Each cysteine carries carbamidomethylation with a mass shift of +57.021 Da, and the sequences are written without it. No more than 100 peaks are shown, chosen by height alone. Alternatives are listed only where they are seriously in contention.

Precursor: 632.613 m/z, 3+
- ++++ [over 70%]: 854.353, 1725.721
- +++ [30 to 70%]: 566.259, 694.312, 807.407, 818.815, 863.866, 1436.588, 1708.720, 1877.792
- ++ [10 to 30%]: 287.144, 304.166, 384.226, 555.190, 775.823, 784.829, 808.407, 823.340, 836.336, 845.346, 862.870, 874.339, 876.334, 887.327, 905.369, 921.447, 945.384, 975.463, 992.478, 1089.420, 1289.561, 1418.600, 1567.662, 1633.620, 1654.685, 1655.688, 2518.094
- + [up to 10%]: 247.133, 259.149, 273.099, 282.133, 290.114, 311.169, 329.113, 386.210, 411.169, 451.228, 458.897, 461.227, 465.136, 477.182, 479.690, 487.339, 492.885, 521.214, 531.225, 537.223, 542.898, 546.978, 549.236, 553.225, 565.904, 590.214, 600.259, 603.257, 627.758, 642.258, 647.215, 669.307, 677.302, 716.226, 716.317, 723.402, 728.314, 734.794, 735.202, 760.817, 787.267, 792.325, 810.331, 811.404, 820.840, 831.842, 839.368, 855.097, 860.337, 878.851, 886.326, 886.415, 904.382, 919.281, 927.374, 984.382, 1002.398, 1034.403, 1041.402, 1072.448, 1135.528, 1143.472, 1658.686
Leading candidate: AVASMFGESANLQDFER plus an aluminium ion in place of three protons (+23.958 Da), site not determined (confidence 90%)
Protein match: DUF3300 domain-containing protein (SAMN05444388_102334, A0A1M5J0N9); Protein positions: 41-57; Measured neutral mass: 1894.817 Da
Matched peaks:
304.166: y2
311.169: b4-H2O
451.228: y3
461.227: y7 2+
549.236: y4-NH3
566.259: y4
677.302: y5-NH3
694.312: y5
775.823: y13-NH3 2+
807.407: y6
808.407: y6 iso1
854.353: y15-H2O 2+
886.326: b9-H2O
904.382: y16-NH3 2+
921.447: y7
975.463: y8-NH3
992.478: y8
1089.420: b11
1289.561: y11
1418.600: y12-H2O
1436.588: y12
1567.662: y13
1654.685: y14
1655.688: y14 iso1
1708.720: y15-NH3
1725.721: y15

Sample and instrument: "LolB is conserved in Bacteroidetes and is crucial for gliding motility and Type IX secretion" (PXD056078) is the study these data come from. Sampled organism(s): Flavobacterium johnsoniae. Enzyme used for proteolysis: trypsin. Spectra from timsTOF Pro.